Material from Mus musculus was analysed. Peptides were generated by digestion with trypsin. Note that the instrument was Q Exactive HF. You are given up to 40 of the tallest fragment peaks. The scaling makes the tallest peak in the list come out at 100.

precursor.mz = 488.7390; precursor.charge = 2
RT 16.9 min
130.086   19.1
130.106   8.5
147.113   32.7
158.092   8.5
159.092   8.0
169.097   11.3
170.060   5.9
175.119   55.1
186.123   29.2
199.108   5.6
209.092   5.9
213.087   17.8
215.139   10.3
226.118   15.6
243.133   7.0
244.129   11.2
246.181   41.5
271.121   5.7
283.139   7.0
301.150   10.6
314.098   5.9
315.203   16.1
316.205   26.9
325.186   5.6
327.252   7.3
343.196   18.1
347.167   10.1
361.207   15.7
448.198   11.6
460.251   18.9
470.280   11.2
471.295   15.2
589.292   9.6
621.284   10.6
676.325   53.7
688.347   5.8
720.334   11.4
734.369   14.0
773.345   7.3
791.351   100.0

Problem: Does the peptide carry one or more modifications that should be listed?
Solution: None to report.

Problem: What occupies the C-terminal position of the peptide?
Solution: Arginine [R].

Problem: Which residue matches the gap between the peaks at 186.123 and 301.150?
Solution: Taking the difference yields 115.027, in agreement with aspartate (D), residue mass 115.027.

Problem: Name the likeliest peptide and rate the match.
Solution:
1. GKDSELGDR	99%

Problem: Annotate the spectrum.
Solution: 175.119 -> y1 +R | 347.167 -> y3 +GD | 460.251 -> y4 +L | 589.292 -> y5 +E | 676.325 -> y6 +S | 791.351 -> y7 +D | 186.123 -> b2 +GK | 301.150 -> b3 +D | 158.092 -> y1-NH3 | 773.345 -> y7-H2O | 169.097 -> b2-NH3 | 283.139 -> b3-H2O | 215.139 -> int. EL-CO | 243.133 -> int. EL | 244.129 -> int. KD

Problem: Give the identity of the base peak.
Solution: Ion: y7. m/z: 791.351. Corresponds to the last 7 residues (DSELGDR), charge 1+.

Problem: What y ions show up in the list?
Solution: y1, y3, y4, y5, y6 and y7.